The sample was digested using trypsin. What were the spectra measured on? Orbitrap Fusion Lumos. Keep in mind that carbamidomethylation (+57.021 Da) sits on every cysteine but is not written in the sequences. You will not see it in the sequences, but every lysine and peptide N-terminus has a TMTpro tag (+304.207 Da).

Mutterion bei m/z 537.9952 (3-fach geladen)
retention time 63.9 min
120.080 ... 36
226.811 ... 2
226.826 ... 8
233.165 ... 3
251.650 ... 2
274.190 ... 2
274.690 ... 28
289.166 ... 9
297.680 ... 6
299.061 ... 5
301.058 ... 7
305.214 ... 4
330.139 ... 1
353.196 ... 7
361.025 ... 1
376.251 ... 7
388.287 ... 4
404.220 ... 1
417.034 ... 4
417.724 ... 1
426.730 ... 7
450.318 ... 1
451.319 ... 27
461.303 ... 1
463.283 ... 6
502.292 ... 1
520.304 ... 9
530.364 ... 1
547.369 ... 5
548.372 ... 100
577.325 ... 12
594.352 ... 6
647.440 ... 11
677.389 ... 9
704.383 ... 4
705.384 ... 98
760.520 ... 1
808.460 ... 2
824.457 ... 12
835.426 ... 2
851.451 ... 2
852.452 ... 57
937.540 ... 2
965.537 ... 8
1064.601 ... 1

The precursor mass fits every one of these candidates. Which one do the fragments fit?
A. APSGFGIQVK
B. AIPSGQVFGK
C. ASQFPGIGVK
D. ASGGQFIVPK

Chosen: D (ASGGQFIVPK).

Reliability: 0.99
Ion assignments:
immonium F	120.08
y2²⁺	274.69
cleaved tag	305.21
int(SGGQ)	330.14
b1	376.25
y1	451.32
b2	463.28
b3-H2O	502.29
b3	520.30
y2-H2O	530.36
y2	548.37
b4	577.33
y3	647.44
a5	677.39
b5	705.38
y4	760.52
a6	824.46
b6-NH3	835.43
b6	852.45
a7	937.54
b7	965.54
b8	1064.60